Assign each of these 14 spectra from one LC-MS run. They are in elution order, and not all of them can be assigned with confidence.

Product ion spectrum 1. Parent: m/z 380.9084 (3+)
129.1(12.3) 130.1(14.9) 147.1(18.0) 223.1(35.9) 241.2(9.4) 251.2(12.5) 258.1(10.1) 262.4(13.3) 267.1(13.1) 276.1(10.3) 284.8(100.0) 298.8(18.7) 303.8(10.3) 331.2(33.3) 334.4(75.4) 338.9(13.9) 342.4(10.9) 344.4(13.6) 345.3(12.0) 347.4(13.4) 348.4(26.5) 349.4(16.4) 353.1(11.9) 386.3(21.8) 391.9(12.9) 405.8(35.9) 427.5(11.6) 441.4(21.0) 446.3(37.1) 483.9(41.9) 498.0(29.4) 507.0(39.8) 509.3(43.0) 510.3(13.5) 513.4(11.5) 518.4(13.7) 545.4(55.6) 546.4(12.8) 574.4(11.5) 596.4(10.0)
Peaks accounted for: y1 = 147.1, b2-NH3 = 241.2, b2 = 258.1, b5++ = 298.8, y3 = 331.2, b6++ = 348.4, b3 = 386.3, b7++ = 405.8, b8++ = 441.4, y4 = 446.3, b9++ = 498.0, y5 = 545.4, y5 13C = 546.4, b5 = 596.4
Candidate: TRKPIVDALK
P(correct): 99%

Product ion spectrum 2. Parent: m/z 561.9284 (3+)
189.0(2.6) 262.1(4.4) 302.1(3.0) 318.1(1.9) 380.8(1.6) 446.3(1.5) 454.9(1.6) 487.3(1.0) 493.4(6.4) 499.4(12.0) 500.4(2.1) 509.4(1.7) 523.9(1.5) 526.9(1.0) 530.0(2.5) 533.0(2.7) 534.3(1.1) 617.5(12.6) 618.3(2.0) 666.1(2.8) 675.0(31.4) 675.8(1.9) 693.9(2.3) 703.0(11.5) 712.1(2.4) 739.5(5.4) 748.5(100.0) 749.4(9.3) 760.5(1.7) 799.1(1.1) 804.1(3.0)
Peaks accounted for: b2 = 189.0, y2 = 262.1, y13+++ = 499.4, y14+++ = 533.0, y11++ = 617.5, y12++ = 675.0, b13-H2O++ = 703.0, b13++ = 712.1, y13-H2O++ = 739.5, y13++ = 748.5
Candidate: STFDTDQEAAIKDDK
P(correct): 99%

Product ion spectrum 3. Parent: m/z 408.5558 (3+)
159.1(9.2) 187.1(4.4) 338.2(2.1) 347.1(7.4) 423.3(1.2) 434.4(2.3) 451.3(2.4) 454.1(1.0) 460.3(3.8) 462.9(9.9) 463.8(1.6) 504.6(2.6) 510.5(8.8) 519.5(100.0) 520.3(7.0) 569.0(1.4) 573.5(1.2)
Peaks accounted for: a2 = 159.1, b2 = 187.1, y7++ = 434.4, y8++ = 462.9, y9-H2O++ = 510.5, y9++ = 519.5
Candidate: SVLGHEFLGHK
P(correct): 99%

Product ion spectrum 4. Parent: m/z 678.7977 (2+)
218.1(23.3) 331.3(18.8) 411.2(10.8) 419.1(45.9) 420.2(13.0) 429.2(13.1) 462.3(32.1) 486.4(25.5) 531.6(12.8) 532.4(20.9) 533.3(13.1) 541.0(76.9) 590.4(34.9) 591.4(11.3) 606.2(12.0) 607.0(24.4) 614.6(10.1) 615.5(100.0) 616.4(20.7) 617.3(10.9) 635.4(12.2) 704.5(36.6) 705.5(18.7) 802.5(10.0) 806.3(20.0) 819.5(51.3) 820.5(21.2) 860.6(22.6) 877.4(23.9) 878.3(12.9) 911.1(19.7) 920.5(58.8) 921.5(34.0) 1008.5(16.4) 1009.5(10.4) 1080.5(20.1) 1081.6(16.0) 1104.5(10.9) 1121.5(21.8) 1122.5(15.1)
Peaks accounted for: y2 = 218.1, y3 = 331.3, b3-H2O = 419.1, b3-H2O 13C = 420.2, y4 = 462.3, y5 = 533.3, y10++ = 541.0, y6 = 590.4, y6 13C = 591.4, b5-H2O = 635.4, y7 = 704.5, y7 13C = 705.5, y8-NH3 = 802.5, b7-H2O = 806.3, y8 = 819.5, y8 13C = 820.5, b8-H2O = 877.4, y9 = 920.5, y9 13C = 921.5, y10 = 1080.5, y10 13C = 1081.6, b10-H2O = 1121.5
Candidate: EFC[+57.0215]TDNGAMIAK
P(correct): 99%

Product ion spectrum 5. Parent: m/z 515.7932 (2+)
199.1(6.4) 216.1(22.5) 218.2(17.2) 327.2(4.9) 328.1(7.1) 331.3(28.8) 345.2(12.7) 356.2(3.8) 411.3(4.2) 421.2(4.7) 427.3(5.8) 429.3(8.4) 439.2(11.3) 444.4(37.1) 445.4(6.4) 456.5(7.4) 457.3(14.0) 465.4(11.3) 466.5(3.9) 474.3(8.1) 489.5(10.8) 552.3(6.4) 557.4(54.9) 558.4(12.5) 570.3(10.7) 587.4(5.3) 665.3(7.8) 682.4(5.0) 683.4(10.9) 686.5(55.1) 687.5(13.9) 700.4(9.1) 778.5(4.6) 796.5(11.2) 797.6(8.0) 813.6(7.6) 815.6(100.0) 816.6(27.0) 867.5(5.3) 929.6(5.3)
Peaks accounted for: b2-NH3 = 199.1, b2 = 216.1, y2 = 218.2, b3-H2O = 327.2, b3-NH3 = 328.1, y3 = 331.3, b3 = 345.2, y4 = 444.4, y4 13C = 445.4, b4-NH3 = 457.3, y8++ = 465.4, b4 = 474.3, y5 = 557.4, y5 13C = 558.4, b5-NH3 = 570.3, b5 = 587.4, b6-H2O = 682.4, b6-NH3 = 683.4, y6 = 686.5, y6 13C = 687.5, b6 = 700.4, b7-NH3 = 796.5, b7 = 813.6, y7 = 815.6, y7 13C = 816.6, b8-NH3 = 867.5, y8 = 929.6
Candidate: TNEELLIAK
P(correct): 99%

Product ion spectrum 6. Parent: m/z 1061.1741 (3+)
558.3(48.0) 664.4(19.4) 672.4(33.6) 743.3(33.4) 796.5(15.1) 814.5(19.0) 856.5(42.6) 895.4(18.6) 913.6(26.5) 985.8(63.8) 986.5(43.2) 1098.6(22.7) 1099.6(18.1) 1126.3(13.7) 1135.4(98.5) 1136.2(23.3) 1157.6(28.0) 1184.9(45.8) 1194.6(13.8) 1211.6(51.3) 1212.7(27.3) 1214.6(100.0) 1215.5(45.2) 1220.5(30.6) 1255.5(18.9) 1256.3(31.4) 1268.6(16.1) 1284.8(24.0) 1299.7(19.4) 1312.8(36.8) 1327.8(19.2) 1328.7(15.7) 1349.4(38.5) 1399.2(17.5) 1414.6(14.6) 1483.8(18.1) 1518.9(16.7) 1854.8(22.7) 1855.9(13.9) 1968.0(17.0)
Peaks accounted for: y5 = 558.3, y13++ = 664.4, b8-H2O = 796.5, b8 = 814.5, b9 = 913.6, y20++ = 985.8, y9 = 986.5, b11 = 1098.6, b11 13C = 1099.6, y23-H2O++ = 1126.3, y23++ = 1135.4, y11 = 1157.6, y24++ = 1184.9, b12-NH3 = 1194.6, b12 = 1211.6, b12 13C = 1212.7, y12 = 1214.6, y12 13C = 1215.5, b26++ = 1255.5, b13 = 1268.6, y26++ = 1284.8, b27++ = 1312.8, y13 = 1327.8, y13 13C = 1328.7, y27++ = 1349.4, y15 = 1483.8, b19 = 1854.8, b19 13C = 1855.9, b20 = 1968.0
Candidate: VNATVEAEVGQIGGEEDGVIGNGEIADPENAK
P(correct): 90%

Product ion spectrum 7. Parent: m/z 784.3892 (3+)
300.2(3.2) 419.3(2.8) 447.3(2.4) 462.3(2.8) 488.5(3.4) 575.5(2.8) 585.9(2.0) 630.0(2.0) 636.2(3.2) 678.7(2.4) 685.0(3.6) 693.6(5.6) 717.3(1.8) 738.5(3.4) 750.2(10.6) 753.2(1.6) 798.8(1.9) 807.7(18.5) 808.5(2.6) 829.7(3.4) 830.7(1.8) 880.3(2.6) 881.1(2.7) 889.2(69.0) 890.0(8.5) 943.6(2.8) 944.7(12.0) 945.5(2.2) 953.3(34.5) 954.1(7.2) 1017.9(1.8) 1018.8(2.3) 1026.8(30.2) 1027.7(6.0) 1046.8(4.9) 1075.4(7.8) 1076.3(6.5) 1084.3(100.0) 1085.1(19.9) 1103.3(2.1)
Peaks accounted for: b3 = 300.2, b4 = 447.3, y4 = 488.5, b5 = 575.5, y10++ = 585.9, y12++ = 693.6, b6 = 738.5, y13++ = 750.2, y14++ = 807.7, y7 = 829.7, y7 13C = 830.7, y15++ = 889.2, y8 = 943.6, y16++ = 953.3, y17++ = 1026.8, b18++ = 1046.8, y18++ = 1084.3, b19++ = 1103.3
Candidate: AIDFQYDLNTARNPEDLDIK
P(correct): 99%

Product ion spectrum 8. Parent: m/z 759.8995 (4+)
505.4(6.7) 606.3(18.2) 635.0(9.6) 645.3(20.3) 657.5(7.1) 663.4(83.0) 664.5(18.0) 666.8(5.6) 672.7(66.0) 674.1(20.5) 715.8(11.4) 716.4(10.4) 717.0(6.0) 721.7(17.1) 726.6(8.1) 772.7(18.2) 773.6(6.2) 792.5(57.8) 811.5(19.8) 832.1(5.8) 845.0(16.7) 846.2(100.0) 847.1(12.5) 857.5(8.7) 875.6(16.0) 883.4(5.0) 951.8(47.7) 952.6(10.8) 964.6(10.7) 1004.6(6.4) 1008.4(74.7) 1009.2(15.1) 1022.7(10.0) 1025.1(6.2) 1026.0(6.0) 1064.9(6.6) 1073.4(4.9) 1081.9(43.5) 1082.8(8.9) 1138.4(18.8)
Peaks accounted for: y4 = 505.4, y5 = 606.3, b16+++ = 635.0, y6-H2O = 645.3, y6 = 663.4, y6 13C = 664.5, b17+++ = 672.7, y12++ = 674.1, b18+++ = 721.7, b13++ = 772.7, b20+++ = 792.5, b21+++ = 811.5, b22+++ = 845.0, b14++ = 846.2, y8-H2O or y22+++ = 857.5, y8 = 875.6, b23+++ = 883.4, b16++ = 951.8, y9-H2O = 1004.6, b17++ = 1008.4, y9 = 1022.7, b18++ = 1081.9, b19++ = 1138.4
Candidate: KPLQDHQINENILFPNIFLVGTDNEK
P(correct): 99%

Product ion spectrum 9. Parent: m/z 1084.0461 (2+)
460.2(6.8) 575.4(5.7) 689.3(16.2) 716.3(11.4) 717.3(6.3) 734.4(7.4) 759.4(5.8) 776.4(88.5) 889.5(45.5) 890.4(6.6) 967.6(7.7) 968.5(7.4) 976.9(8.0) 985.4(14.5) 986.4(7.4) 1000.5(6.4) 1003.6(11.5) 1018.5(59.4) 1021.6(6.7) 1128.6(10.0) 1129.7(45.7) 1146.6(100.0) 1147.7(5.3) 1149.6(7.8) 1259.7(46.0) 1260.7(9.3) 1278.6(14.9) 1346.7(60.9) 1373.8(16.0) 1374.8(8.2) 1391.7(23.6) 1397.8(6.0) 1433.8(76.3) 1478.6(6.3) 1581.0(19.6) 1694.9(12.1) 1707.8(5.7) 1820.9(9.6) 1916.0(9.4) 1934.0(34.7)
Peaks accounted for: y4 = 460.2, y5 = 575.4, y6 = 689.3, b6-H2O = 716.3, b6 = 734.4, y7-NH3 = 759.4, y7 = 776.4, y8 = 889.5, y17++ = 976.9, y9-H2O = 1000.5, b9-H2O = 1003.6, y9 = 1018.5, b9 = 1021.6, y10-H2O = 1128.6, y10 = 1146.6, y10 13C = 1147.7, b10 = 1149.6, y11 = 1259.7, y11 13C = 1260.7, b11 = 1278.6, y12 = 1346.7, b12-H2O = 1373.8, b12-H2O 13C = 1374.8, b12 = 1391.7, y13 = 1433.8, b13 = 1478.6, y14 = 1581.0, y15 = 1694.9, b15 = 1707.8, b16 = 1820.9, b17-H2O = 1916.0, b17 = 1934.0
Candidate: TIEENFSSIQEISNDLISK
P(correct): 99%

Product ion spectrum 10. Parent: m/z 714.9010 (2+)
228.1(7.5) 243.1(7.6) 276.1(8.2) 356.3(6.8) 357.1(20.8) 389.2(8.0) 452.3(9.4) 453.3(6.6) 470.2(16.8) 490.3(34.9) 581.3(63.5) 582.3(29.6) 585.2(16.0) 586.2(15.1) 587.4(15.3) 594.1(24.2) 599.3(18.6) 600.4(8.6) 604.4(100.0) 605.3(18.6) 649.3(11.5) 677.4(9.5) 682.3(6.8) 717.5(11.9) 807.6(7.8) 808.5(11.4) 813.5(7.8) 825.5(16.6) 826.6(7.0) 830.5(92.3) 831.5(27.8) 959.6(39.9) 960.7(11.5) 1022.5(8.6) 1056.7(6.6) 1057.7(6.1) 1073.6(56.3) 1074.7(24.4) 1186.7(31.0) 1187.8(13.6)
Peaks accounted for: b2 = 243.1, y2 = 276.1, b3 = 356.3, y3 = 389.2, b4-H2O = 452.3, b4 = 470.2, y4 = 490.3, b5-H2O = 581.3, y5-NH3 = 587.4, y10++ = 594.1, b5 = 599.3, b5 13C = 600.4, y5 = 604.4, y5 13C = 605.3, y6 = 717.5, b7-H2O = 807.6, b7-NH3 = 808.5, y7-NH3 = 813.5, b7 = 825.5, b7 13C = 826.6, y7 = 830.5, y7 13C = 831.5, y8 = 959.6, y8 13C = 960.7, y9-NH3 = 1056.7, y9 = 1073.6, y9 13C = 1074.7, y10 = 1186.7, y10 13C = 1187.8
Candidate: EIINELLNTLEK
P(correct): 99%

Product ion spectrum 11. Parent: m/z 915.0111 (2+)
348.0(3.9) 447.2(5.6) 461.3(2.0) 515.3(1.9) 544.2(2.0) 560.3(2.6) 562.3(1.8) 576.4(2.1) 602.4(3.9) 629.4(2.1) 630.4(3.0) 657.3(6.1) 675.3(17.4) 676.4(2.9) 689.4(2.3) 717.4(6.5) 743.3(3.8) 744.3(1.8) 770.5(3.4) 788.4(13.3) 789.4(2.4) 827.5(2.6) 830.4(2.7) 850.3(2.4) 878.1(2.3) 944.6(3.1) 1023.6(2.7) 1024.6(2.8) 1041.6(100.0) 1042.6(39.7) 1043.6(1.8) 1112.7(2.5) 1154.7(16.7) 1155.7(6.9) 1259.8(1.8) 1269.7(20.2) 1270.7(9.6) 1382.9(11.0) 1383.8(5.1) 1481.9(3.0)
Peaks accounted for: b4 = 447.2, b5 = 560.3, y5 = 602.4, b6-H2O = 657.3, b6 = 675.3, b6 13C = 676.4, y6 = 717.4, b7-H2O = 770.5, b7 = 788.4, b7 13C = 789.4, y7 = 830.4, y8 = 944.6, y9-H2O = 1023.6, y9-NH3 = 1024.6, y9 = 1041.6, y9 13C = 1042.6, b10 = 1112.7, y10 = 1154.7, y10 13C = 1155.7, y11 = 1269.7, y11 13C = 1270.7, y12 = 1382.9, y12 13C = 1383.8, y13 = 1481.9
Candidate: YAIVLDLPNLDNSIIR
P(correct): 99%

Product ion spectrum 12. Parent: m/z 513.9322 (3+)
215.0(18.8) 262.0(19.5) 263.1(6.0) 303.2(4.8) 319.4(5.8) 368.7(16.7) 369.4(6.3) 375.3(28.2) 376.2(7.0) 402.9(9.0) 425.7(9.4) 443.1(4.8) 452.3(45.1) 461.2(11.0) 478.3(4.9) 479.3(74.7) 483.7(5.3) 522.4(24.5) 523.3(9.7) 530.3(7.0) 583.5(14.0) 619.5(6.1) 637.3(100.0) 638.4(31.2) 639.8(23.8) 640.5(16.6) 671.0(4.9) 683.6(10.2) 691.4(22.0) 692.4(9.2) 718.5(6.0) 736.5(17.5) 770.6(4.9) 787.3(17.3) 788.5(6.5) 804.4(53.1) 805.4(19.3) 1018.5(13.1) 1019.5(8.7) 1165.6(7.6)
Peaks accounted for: y4++ or y2 = 262.0, y5++ = 319.4, y6++ = 368.7, y3 = 375.3, y3 13C = 376.2, b7++ = 402.9, b8++ = 452.3, a4 = 461.2, y4 = 522.4, y4 13C = 523.3, b10++ = 583.5, y5-H2O = 619.5, y5 = 637.3, y5 13C = 638.4, b11++ = 639.8, b12++ = 683.6, b6 = 691.4, b6 13C = 692.4, y6-H2O = 718.5, y6 = 736.5, b7 = 804.4, b7 13C = 805.4, b9 = 1018.5, b9 13C = 1019.5, b10 = 1165.6
Candidate: LNNFSDIVDFLSR
P(correct): 99%

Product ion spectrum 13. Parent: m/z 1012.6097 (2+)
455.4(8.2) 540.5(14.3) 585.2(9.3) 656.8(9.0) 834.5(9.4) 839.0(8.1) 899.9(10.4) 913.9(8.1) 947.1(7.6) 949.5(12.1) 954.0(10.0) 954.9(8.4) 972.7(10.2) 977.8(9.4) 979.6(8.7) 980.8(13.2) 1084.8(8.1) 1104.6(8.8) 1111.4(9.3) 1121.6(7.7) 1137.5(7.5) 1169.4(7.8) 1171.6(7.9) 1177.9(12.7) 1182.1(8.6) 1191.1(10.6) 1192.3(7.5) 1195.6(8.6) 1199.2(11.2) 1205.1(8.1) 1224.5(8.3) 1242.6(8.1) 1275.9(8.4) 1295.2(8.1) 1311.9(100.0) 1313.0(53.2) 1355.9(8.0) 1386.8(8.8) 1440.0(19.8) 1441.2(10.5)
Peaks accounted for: b4-NH3 = 455.4, y12++ = 656.8, y15++ = 834.5, y16++ = 899.9, y17-H2O++ = 947.1, b11-H2O = 1275.9, y12 = 1311.9, y12 13C = 1313.0, y13 = 1440.0
Candidate: ILMNLKPEQILTLLGLSK
P(correct): 60%

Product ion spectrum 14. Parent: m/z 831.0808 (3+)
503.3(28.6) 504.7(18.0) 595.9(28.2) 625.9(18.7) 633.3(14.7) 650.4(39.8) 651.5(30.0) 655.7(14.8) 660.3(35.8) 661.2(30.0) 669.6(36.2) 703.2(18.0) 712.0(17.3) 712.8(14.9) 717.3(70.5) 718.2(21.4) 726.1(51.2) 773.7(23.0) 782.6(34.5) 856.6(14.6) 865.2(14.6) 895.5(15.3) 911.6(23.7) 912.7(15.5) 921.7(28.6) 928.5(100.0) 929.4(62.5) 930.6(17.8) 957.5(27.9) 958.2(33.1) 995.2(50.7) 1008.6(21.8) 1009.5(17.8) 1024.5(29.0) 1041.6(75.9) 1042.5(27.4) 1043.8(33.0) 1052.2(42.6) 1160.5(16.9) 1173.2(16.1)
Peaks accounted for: y4 = 503.3, b11++ = 625.9, y5-NH3 = 633.3, y5 = 650.4, b12++ = 669.6, b13++ = 726.1, b14-H2O++ = 773.7, b14++ = 782.6, b8 = 895.5, b16++ = 921.7, y7 = 928.5, y7 13C = 929.4, b17++ = 995.2, b9 = 1008.6, b9 13C = 1009.5, y8-NH3 = 1024.5, y8 = 1041.6, y8 13C = 1042.5, b18++ = 1052.2, b20++ = 1173.2
Candidate: NQHDFGPVIIESLIDYFNNQK
P(correct): 99%

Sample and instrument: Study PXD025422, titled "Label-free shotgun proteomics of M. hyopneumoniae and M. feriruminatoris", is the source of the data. The study covers Mesomycoplasma hyopneumoniae 232 and Mycoplasma feriruminatoris. Washed cell pellets lysed in urea or SDS (FASP) buffer, reduced, alkylated, digested with Lys-C then trypsin, C18 desalted; nanoLC C18 120 min gradient on LTQ-Orbitrap Velos Pro, positive DDA top-20 CID. Cleaved with trypsin. Recorded with CID fragmentation (instrument: LTQ Orbitrap Velos). Expect fragment mass errors of up to 0.5 m/z.